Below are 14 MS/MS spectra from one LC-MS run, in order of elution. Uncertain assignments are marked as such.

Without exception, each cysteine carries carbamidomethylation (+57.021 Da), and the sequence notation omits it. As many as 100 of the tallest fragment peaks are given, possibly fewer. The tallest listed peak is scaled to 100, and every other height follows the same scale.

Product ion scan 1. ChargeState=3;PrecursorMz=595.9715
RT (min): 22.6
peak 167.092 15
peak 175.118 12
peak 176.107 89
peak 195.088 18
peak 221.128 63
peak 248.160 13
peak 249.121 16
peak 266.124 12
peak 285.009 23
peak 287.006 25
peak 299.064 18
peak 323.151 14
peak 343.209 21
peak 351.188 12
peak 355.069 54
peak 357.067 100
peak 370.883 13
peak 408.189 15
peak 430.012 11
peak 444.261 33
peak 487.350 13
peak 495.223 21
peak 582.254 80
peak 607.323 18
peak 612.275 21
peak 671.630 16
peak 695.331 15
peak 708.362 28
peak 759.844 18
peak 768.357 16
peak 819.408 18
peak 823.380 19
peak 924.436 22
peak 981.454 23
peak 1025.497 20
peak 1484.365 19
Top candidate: GHRPLSRGSETYTPAR as its M+1 isotope, very likely, 90%
Modified residues: none | Formula: C75H121N27O24 | Intensity explained: 23% | Bond coverage: 9 of 15 | Residues whose order the peaks leave open: G1-H2, P4-R7, S9-E10, P14-A15
Marked peaks: y4 (444.26), y6 (708.36), y9 (981.45), y8 (924.44), y3 (343.21), y7-H2O (819.41), b2 (195.09), y5 (607.32), a2 (167.09), b3 (351.19), y1 (175.12)

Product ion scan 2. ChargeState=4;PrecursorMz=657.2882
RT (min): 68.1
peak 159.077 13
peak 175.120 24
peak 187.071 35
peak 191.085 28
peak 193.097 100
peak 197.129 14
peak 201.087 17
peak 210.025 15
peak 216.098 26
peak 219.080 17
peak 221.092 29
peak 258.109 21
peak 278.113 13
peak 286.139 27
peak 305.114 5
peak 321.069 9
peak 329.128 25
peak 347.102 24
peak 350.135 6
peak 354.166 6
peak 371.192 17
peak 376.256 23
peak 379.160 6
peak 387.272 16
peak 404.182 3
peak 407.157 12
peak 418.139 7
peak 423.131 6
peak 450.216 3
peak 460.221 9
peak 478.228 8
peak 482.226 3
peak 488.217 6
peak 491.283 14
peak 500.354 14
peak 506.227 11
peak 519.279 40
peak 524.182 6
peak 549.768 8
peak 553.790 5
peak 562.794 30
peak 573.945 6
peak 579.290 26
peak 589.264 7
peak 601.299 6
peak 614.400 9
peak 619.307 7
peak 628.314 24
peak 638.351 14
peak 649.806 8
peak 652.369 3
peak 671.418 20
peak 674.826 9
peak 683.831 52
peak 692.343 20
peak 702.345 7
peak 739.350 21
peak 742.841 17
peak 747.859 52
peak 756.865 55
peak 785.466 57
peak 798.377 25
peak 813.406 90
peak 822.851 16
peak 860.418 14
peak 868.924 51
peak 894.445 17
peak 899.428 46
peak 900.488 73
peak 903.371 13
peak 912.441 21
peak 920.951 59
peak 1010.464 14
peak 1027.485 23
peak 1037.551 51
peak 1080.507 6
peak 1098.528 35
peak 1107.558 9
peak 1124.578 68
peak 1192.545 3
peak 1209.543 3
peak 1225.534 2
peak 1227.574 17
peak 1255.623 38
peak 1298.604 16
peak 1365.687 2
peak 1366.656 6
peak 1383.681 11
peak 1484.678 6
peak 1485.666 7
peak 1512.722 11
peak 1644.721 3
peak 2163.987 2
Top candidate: GYGEVLTTCCGEAEAQTCFDTKK as its M+1 isotope, near certain, 99%
Modified residues: only the fixed ones | Formula: C108H169N29O41S3 | Intensity explained: 32% | Bond coverage: 16 of 22 | Residues whose order the peaks leave open: G1-Y2, T7-C9, G11-E12, T21-K23
Marked peaks: a2 (193.10), y7 (899.43), y9 (1098.53), b2 (221.09), GEV internal (286.14), y6 (798.38), CGE internal (347.10), y8 (1027.49), y3 (376.26), GEA internal (258.11), y10 (1227.57), y13(2+) (742.84), y14(2+) (822.85), y11 (1298.60), y8-NH3 (1010.46), y5 (638.35), y4 (491.28), b3 (278.11), b4 (407.16), b5 (506.23), y11(2+) (649.81), a5 (478.23), y9(2+) (549.77), CGEA internal (418.14), b7-H2O (702.35), b6 (619.31), YGE internal (350.14), y13 (1484.68), a4 (379.16), CFD internal (423.13), b5-H2O (488.22), b6-H2O (601.30), TCFD internal (524.18), y9-H2O (1080.51), y14 (1644.72), y7(2+) (450.22), y10-H2O (1209.54)

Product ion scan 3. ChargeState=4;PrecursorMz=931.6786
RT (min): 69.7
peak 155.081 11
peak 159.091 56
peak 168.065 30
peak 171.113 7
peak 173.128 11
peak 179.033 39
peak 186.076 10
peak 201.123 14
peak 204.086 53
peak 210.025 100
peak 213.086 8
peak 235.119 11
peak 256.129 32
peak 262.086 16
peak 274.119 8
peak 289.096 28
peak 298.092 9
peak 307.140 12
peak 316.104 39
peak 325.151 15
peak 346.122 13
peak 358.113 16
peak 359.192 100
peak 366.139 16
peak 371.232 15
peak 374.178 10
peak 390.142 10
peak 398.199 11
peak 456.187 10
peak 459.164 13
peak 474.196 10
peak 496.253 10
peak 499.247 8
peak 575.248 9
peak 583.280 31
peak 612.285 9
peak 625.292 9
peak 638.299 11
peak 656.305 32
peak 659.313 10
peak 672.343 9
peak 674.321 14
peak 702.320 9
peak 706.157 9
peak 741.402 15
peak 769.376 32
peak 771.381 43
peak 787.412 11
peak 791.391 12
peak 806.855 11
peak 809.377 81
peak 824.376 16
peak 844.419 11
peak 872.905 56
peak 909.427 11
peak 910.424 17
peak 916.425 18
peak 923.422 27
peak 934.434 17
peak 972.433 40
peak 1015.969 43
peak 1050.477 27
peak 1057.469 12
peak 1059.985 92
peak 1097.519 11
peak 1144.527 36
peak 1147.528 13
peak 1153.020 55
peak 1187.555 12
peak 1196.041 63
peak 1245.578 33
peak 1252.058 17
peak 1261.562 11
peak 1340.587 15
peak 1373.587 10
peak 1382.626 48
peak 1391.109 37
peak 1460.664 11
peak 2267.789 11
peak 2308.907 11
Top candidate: GPTSMTVLGVTCQSWSAQSPHQHTSFTPESHPDK as its M+1 isotope, toss-up, 55% or GPTSMTVLGVTCQ[+0.9840]SWSAQSPHQHTSFTPESHPDK, long shot, 25% or GPTSMTVLGVTCQSWSAQ[+0.9840]SPHQHTSFTPESHPDK, long shot, 5% or other, long shot, 15%
Marked peaks for the leading candidate: y3 (359.19), y7 (809.38), y21(2+) (1196.04), immonium W (159.09), y15(2+) (872.91), y12 (1382.63), y18(2+) (1015.97), y10 (1144.53), y11 (1245.58), b3 (256.13), b7-H2O (656.31), y5 (583.28), CQ internal (289.10), y19-H2O(2+) (1050.48), y16(2+) (916.43), y8 (910.42), TC internal (262.09), y14(2+) (824.38), b4-H2O (325.15), TV internal (201.12), b7 (674.32), b8 (787.41), PH internal (235.12), b2 (155.08), b9 (844.42), TV-CO internal (173.13), TCQ internal (390.14), b5-H2O (456.19), y4 (496.25), b5 (474.20), b6 (575.25), SW internal (274.12), PD internal (213.09), LG internal (171.11)

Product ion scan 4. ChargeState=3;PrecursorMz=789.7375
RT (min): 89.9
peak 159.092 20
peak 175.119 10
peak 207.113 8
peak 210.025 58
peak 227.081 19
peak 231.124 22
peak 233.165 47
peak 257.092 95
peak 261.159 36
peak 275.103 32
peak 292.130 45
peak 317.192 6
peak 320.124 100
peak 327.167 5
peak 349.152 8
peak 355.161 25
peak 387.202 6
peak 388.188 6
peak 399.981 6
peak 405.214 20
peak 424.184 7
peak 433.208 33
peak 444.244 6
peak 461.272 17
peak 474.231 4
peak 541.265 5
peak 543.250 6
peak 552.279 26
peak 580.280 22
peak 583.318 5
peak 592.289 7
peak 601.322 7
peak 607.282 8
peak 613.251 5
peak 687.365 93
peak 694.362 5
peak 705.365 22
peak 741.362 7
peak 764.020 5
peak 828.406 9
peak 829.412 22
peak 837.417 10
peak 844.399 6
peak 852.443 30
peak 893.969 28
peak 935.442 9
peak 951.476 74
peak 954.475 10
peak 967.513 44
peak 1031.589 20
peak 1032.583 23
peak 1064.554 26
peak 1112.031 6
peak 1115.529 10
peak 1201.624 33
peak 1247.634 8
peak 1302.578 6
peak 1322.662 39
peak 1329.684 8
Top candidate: N[+0.9840]GFLFIQTDKHIYTPEQSVK as its M+1 isotope, very likely, 90%
Modified residues: deamidation on N1 | Formula: C109H164N26O33 | Intensity explained: 54% | Bond coverage: 9 of 19 | Residues whose order the peaks leave open: N1-F3, Q7-K10, Y13-T14, P15-E16, Q17-K20
Marked peaks: b3 (320.12), y6 (687.37), y8 (951.48), FL-CO internal (233.17), a3 (292.13), y16(2+) (967.51), FL internal (261.16), b4 (433.21), y10 (1201.62), y15(2+) (893.97), y9 (1064.55), a5 (552.28), PEQ internal (355.16), b5 (580.28), a4 (405.21), y4 (461.27), y14(2+) (837.42), y10(2+) (601.32), y4-NH3 (444.24), PEQSV internal (541.27)

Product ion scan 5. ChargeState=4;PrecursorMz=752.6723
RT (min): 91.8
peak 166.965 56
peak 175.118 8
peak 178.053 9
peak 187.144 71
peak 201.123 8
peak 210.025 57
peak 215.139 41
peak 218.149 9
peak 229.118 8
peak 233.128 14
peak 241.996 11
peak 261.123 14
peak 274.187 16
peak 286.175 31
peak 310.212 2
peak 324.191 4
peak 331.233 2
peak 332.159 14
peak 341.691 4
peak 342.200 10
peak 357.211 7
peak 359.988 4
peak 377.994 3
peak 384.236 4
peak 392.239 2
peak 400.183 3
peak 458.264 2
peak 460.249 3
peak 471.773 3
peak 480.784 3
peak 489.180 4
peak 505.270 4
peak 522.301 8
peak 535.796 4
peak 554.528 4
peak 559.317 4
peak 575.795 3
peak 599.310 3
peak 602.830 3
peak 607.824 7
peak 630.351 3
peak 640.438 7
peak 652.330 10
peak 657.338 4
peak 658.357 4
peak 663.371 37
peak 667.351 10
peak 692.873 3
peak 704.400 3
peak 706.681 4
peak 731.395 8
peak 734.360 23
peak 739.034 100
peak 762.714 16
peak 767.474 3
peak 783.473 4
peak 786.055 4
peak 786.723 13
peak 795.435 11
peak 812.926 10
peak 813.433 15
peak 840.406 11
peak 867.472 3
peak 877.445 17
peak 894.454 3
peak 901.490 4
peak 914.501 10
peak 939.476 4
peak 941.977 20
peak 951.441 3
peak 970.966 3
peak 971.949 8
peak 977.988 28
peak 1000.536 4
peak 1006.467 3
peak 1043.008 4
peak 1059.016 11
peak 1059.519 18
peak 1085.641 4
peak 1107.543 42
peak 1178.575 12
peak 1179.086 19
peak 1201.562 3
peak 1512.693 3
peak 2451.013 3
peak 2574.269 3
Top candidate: GLFHRAIFQSGVATLGTYTSKEPLVIAK as its M+3 isotope, likely, 80% or other, long shot, 20%
Marked peaks: y2 (218.15), y2-NH3 (201.12), b11(2+) (607.82), y6 (640.44), b9(2+) (535.80), b6(2+) (341.69), y10 (1085.64), b13(2+) (692.87), b11-NH3(2+) (599.31), b8(2+) (471.77), y3 (331.23)

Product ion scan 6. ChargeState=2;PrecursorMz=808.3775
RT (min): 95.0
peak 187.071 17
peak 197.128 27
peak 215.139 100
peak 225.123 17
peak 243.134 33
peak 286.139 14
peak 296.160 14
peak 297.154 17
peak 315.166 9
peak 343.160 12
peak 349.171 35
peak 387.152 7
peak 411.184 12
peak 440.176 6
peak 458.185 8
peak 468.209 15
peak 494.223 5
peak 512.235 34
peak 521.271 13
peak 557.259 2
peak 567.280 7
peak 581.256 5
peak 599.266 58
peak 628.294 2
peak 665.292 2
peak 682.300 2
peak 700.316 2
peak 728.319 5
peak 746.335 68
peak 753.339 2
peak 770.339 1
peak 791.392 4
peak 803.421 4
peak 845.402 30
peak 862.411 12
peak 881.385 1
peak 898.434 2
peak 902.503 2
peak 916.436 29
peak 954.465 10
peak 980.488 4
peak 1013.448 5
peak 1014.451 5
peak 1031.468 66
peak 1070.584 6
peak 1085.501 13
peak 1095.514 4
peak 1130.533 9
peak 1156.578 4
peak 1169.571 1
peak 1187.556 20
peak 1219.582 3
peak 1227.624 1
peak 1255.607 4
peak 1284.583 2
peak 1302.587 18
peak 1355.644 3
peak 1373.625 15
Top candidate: ELAN[+0.9840]GVDAVFSYSDK, near certain, 99%
Modified residues: deamidation on N4 | Formula: C71H106N16O27 | Intensity explained: 81% | Bond coverage: 11 of 14 | Residues whose order the peaks leave open: E1-L2, S13-K15
Marked peaks: a2 (215.14), y6 (746.34), y9 (1031.47), y5 (599.27), y3 (349.17), y4 (512.24), b2 (243.13), y7 (845.40), y8 (916.44), y11 (1187.56), y12 (1302.59), AN[+0.9840] internal (187.07), b2-H2O (225.12), b5-H2O (468.21), y13 (1373.63), b3-H2O (296.16), VDA internal (286.14), AN[+0.9840]GV internal (343.16), b4-H2O (411.18), y10 (1130.53), b6-H2O (567.28), N[+0.9840]GVD internal (387.15), y5-H2O (581.26), y9-H2O+i (1014.45), y6-H2O (728.32), y9-H2O (1013.45), y4-H2O (494.22), y8-H2O (898.43), y10-NH3(2+) (557.26), b7-H2O (682.30), y12-H2O (1284.58), b7 (700.32), b8-H2O (753.34)

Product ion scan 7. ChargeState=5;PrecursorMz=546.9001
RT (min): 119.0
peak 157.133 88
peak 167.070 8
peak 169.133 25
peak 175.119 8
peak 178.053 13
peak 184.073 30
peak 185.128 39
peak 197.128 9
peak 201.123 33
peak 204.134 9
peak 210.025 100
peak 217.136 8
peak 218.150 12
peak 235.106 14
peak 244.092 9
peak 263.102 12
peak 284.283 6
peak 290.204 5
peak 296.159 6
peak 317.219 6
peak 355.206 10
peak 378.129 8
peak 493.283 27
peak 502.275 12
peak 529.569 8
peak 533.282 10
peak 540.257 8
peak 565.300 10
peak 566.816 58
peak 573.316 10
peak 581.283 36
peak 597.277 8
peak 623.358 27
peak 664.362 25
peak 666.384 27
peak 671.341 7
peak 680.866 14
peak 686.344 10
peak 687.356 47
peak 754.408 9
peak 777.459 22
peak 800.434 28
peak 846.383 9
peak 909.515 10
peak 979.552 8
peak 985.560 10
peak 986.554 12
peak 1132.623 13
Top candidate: AIEPVKEVIQDFDIFGKLNAFHAK as its M+1 isotope, near certain, 98%
Modified residues: none | Formula: C128H197N31O35 | Intensity explained: 57% | Bond coverage: 12 of 23 | Residues whose order the peaks leave open: A1-I2, E3-D11, G16-K17, A23-K24
Marked peaks: a2 (157.13), y10(2+) (566.82), y6 (687.36), b2 (185.13), y2-NH3 (201.12), y7 (800.43), y9(2+) (493.28), y11(2+) (623.36), PV-CO internal (169.13), y12(2+) (680.87), DF-CO internal (235.11), y10 (1132.62), y4 (502.28), DF internal (263.10), y2 (218.15), y9 (985.56), y5 (573.32), y3 (355.21), y13(2+) (754.41), PV internal (197.13), QD internal (244.09), DFD internal (378.13), b3-H2O (296.16)

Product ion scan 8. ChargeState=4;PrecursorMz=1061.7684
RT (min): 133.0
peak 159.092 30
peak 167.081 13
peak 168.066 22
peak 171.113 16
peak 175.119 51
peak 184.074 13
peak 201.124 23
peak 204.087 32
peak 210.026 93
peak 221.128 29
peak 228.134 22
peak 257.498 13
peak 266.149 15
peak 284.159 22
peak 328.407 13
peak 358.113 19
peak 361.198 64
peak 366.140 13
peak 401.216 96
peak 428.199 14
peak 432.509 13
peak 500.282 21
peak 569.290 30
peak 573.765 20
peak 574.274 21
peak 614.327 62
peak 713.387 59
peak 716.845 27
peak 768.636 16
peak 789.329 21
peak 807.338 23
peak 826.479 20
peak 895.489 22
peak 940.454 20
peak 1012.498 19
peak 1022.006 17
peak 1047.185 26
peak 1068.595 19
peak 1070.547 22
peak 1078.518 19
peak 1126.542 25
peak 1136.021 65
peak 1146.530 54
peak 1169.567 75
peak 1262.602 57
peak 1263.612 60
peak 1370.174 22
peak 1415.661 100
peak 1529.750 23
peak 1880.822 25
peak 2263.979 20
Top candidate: TFSWTMAPSVLGDLNVSVSAEAVQSHIACDNEIVNVPER as its M+1 isotope, toss-up, 55% or other, toss-up, 45%
Marked peaks: y12 (1415.66), y3 (401.22), y21(2+) (1169.57), y5 (614.33), y6 (713.39), y23(2+) (1262.60), y1 (175.12), PSVLGD internal (569.29), immonium W (159.09), a2 (221.13), b7-H2O (807.34), PSV internal (284.16), y4 (500.28), y7 (826.48), PSV-H2O internal (266.15)

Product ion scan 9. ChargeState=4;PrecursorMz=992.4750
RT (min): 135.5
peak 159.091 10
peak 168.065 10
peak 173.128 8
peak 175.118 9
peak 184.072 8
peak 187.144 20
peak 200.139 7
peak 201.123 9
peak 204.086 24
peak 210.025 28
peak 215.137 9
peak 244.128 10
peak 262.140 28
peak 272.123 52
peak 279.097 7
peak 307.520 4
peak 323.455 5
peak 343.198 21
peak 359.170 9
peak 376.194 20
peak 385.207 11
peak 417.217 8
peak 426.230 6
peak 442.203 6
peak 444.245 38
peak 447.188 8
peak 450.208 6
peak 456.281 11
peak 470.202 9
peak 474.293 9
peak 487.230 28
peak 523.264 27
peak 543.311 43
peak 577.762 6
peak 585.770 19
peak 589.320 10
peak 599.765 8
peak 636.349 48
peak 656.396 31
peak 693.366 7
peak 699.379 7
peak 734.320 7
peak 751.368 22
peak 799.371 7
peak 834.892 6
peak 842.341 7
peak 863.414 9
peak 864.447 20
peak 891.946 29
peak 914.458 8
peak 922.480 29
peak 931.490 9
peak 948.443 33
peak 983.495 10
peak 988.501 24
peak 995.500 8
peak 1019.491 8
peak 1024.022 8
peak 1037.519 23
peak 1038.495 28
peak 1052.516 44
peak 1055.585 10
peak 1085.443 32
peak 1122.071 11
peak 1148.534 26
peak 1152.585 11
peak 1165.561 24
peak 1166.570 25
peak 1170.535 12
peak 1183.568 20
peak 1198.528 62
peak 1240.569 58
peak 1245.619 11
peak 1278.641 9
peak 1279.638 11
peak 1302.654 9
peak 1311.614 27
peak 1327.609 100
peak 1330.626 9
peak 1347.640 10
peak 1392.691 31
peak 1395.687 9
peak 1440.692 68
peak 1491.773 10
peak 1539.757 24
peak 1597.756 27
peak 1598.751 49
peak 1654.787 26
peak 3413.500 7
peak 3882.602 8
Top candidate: TITCHGGDWGLITSSCEPNFQLVNIQDGLYDLVDK as its M+1 isotope, very likely, 85% or other, long shot, 15%
Modified residues: only the fixed ones | Formula: C173H265N45O58S2 | Intensity explained: 35% | Bond coverage: 14 of 34 | Residues whose order the peaks leave open: T1-I2, T3-D8, W9-G10, T13-L22, G28-Y30, L32-V33, D34-K35
Marked peaks: b11 (1198.53), b29-H2O(2+) (1598.75), b10 (1085.44), y12 (1392.69), y8 (922.48), PNFQ internal (487.23), y2 (262.14), b12 (1311.61), y10-NH3 (1148.53), y10+i (1166.57), y17-H2O(2+) (988.50), y10 (1165.56), y9 (1037.52), y3-H2O (343.20), a2 (187.14), a11 (1170.54), y4-H2O (456.28), y11+i (1279.64), y13 (1491.77), y2-H2O (244.13), y5 (589.32), immonium W (159.09), y4 (474.29), b2 (215.14), y11 (1278.64), y16-H2O(2+) (931.49), PNF internal (359.17), y9-H2O (1019.49), b11(2+) (599.77), b8 (842.34), PNFQLV internal (699.38)

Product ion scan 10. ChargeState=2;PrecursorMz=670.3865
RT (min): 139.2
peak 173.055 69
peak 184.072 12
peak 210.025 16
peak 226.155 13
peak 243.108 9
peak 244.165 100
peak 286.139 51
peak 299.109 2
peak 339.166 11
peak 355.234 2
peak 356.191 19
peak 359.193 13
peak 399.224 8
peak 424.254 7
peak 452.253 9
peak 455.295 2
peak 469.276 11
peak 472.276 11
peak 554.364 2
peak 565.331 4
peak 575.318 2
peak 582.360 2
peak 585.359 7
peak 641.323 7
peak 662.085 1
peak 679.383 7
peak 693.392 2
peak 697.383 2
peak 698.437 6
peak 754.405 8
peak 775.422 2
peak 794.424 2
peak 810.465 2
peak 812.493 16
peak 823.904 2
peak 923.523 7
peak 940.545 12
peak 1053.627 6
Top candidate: IGLDQAGVKVNPK as its M+1 isotope, toss-up, 50% or IGDLQAGVKVNPK as its M+1 isotope, long shot, 10% or other, toss-up, 40%
Two adjacent residues could be the other way round.
Marked peaks for the leading candidate: y2 (244.17), GLD internal (286.14), QAGV internal (356.19), y8 (812.49), y2-H2O (226.16), y9 (940.55), b4 (399.22), b8 (754.41), y5 (585.36), y9-NH3 (923.52)

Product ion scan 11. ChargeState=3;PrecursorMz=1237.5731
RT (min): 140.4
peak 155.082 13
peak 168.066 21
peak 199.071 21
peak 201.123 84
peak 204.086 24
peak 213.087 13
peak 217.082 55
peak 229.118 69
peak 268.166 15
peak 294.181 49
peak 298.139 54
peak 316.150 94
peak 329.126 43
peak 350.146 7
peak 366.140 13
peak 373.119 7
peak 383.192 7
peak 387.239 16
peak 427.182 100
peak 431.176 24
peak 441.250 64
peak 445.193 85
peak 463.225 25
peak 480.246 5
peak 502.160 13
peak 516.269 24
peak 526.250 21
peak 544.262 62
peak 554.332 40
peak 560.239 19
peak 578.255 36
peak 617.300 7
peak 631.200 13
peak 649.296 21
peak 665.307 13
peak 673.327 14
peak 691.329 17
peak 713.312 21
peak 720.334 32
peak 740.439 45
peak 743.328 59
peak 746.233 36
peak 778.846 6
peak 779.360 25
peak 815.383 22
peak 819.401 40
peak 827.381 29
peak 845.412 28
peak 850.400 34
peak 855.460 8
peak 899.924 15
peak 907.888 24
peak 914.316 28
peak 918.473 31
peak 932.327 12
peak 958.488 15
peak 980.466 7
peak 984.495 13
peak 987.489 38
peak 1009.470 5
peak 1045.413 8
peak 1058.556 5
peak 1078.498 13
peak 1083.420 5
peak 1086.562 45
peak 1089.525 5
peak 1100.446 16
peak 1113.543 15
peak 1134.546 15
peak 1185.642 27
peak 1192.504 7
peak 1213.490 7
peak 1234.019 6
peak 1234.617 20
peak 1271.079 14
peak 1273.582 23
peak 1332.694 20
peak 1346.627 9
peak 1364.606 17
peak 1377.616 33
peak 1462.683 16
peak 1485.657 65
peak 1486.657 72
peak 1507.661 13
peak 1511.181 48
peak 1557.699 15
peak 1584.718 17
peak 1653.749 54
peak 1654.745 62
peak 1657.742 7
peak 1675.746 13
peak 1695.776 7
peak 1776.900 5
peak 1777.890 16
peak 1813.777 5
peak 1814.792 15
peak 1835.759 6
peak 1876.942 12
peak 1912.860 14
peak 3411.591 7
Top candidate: DISEVFPGIPDHLDAAVVCPAPDCEEDSVIFFK plus a sodium ion in place of a proton (+21.982 Da), site not determined, very likely, 90%
Marked peaks: b4-H2O (427.18), b3 (316.15), b4 (445.19), a2 (201.12), y12+i (1486.66), b2 (229.12), y12 (1485.66), y3 (441.25), b5 (544.26), y14+i (1654.75), y12(2+) (743.33), SE internal (217.08), y14 (1653.75), b3-H2O (298.14), y2 (294.18), y6 (740.44), CPA internal (329.13), y4 (554.33), PDCEED internal (746.23), b16(2+) (850.40), y14(2+) (827.38), b8 (845.41), b14(2+) (779.36), a5 (516.27), EDSV internal (431.18), y10 (1273.58), b5-H2O (526.25), SE-H2O internal (199.07), b6 (691.33), b9 (958.49), PGI internal (268.17), b17(2+) (899.92), y9 (1113.54), b14 (1557.70), y22(2+) (1271.08), b6-H2O (673.33), y16 (1912.86), PD internal (213.09), PDCE internal (502.16), PG internal (155.08), y8 (984.50), PDCEE internal (631.20), y7 (855.46), PGIPDH internal (617.30), PDH internal (350.15), PDC internal (373.12), GIPD internal (383.19), y13(2+) (778.85), y15 (1813.78), PGIPD internal (480.25)

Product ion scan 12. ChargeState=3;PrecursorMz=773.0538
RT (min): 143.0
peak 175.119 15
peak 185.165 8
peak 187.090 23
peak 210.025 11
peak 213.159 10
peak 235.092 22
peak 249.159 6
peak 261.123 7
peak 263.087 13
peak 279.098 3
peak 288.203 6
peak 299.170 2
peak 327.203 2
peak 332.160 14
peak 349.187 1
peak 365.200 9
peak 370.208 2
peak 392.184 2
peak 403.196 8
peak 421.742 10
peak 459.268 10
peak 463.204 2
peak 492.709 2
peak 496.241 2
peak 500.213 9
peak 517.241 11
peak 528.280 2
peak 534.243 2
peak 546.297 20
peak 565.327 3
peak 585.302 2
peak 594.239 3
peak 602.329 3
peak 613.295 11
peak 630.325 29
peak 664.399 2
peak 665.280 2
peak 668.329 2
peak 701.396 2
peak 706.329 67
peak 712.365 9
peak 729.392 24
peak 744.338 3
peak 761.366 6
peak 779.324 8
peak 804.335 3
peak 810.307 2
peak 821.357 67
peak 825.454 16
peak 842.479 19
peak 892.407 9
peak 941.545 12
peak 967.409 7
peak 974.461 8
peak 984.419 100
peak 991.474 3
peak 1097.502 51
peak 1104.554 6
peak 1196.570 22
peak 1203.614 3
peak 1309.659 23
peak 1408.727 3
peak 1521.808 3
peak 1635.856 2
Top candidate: MMP[+15.9949]YAANLVLVLYDCSGNLR as its M+1 isotope, toss-up, 50% or MM[+15.9949]PYAANLVLVLYDCSGNLR as its M+1 isotope, long shot, 30% or M[+15.9949]MPYAANLVLVLYDCSGNLR as its M+1 isotope, long shot, 10%
Positional isomers that this scan does not fully resolve.
Marked peaks for the leading candidate: y8 (984.42), y7 (821.36), y6 (706.33), y9 (1097.50), y11 (1309.66), y10 (1196.57), a2 (235.09), y5 (546.30), y1 (175.12), b2 (263.09), LV internal (213.16), y4 (459.27), LV-CO internal (185.17), y2 (288.20), y7-NH3 (804.34), YD internal (279.10), y12 (1408.73), y13 (1521.81), LYD internal (392.18), y14 (1635.86), NLV internal (327.20), y8(2+) (492.71), ANL internal (299.17), AANL internal (370.21)

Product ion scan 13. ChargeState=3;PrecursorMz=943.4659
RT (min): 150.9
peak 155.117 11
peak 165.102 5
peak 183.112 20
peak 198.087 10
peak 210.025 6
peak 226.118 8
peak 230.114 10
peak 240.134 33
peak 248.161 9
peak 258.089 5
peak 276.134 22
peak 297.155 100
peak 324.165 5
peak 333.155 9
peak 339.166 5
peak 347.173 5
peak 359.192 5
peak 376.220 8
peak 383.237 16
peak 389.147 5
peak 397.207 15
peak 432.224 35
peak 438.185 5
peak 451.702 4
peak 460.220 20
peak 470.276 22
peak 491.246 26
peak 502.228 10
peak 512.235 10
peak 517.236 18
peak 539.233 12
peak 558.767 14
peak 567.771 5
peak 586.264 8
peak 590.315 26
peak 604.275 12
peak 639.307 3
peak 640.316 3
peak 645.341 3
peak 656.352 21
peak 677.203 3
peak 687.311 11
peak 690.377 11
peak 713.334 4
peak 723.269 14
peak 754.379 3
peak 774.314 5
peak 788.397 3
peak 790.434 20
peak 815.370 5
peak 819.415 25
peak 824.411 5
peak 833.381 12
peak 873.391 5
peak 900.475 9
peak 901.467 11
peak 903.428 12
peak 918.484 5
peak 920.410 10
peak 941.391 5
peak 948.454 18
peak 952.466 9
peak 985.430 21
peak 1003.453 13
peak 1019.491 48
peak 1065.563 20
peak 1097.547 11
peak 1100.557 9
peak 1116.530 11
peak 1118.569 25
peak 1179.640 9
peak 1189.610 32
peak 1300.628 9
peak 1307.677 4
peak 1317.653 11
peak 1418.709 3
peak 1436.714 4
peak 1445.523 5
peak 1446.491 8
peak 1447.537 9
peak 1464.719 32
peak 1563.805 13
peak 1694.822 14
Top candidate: [+26.0157]-VGGGYGSTQSTIMVFQAVAEYWSHVK, very likely, 90%
Modified residues: an acetaldehyde adduct on the N-terminus | Intensity explained: 61% | Bond coverage: 20 of 25 | Residues whose order the peaks leave open: V1-G2, T8-Q9, T11-I12, H24-K26
Marked peaks: b4 (297.16), y8 (1019.49), a5 (432.22), b3 (240.13), y12 (1464.72), y10 (1189.61), y9 (1118.57), y6 (819.42), FQ internal (276.13), y4 (470.28), y5 (656.35), b2 (183.11), b5 (460.22), y7 (948.45), b6 (517.24), y3 (383.24), y14 (1694.82), b11-H2O (1003.45), y13 (1563.81), b9 (833.38), b7 (604.28), b8-H2O (687.31), y11 (1317.65), b12-H2O (1116.53), a2 (155.12), b10 (920.41), TQ internal (230.11), y9-H2O (1100.56), y11-NH3 (1300.63), b7-H2O (586.26), b2-H2O (165.10), SHV internal (324.17), FQA internal (347.17), b9-H2O (815.37)

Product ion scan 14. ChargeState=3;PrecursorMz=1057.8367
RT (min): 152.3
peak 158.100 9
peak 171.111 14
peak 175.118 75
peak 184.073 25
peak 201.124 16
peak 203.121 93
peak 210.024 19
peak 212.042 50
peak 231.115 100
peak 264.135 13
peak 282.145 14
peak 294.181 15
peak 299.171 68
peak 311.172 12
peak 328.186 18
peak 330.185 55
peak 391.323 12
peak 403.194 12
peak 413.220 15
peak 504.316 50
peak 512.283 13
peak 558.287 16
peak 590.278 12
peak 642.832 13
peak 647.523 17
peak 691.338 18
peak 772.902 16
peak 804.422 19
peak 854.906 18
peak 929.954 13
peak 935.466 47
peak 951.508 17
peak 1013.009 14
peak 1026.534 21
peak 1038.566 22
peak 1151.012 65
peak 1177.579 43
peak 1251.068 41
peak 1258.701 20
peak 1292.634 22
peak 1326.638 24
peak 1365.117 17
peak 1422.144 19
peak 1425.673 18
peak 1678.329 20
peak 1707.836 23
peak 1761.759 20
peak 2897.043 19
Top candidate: MVVLDISLPTGFVPENEDLEMLTNSVDR plus a calcium ion in place of two protons (+37.947 Da), site not determined, toss-up, 40% or other, toss-up, 60%
Marked peaks: b2 (231.12), a2 (203.12), y1 (175.12), y20(2+) (1151.01), b3 (330.19), y8 (935.47), y10 (1177.58), y22(2+) (1251.07), y11 (1292.63), y7 (804.42), VLD internal (328.19), y6 (691.34), y24(2+) (1365.12), b5 (558.29), IS internal (201.12), y5 (590.28)

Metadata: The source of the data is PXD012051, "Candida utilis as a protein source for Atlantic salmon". The sample was prepared from Salmo salar. Experimental condition: material: blood plasma. Digestion was done with trypsin. MS used: Q Exactive.